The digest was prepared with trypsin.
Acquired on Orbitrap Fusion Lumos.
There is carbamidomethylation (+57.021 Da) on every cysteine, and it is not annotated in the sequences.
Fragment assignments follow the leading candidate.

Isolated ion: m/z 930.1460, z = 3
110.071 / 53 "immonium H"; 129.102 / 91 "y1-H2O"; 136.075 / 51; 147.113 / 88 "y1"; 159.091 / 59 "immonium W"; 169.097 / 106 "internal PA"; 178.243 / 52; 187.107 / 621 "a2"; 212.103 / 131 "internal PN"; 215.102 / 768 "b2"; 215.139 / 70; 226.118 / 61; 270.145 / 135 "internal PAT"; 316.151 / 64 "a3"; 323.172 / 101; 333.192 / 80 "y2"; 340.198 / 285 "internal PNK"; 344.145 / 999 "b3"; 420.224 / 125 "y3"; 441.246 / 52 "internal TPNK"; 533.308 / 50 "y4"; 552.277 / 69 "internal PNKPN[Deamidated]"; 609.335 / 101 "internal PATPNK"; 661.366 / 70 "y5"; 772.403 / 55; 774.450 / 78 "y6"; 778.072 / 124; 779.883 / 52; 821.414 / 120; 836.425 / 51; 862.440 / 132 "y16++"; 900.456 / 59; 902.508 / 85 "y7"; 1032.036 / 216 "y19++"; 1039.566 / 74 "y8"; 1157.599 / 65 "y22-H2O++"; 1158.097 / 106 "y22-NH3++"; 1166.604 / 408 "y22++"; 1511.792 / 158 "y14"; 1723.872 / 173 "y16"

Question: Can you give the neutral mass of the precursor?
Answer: It is 2787.416 Da, since (m/z − 1.00728) × 3 gives that value.

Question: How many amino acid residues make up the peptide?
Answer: Peptide length = 26 residues.

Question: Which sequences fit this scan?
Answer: DVEIPATPNKPN[Deamidated]GGSTGLHQIQLSWK (95%)

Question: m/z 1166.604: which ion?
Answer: The ion y22++ gives the peak at m/z 1166.604; it corresponds to the last 22 residues (PATPNKPNGGSTGLHQIQLSWK), charge 2+.

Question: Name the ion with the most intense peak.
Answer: The signal at m/z 344.145 corresponds to b3, namely the first 3 residues (DVE), charge 1+.

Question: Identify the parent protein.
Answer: Por secretion system protein (CUC04_10320, A0A2G9ID93), residues 393 to 418.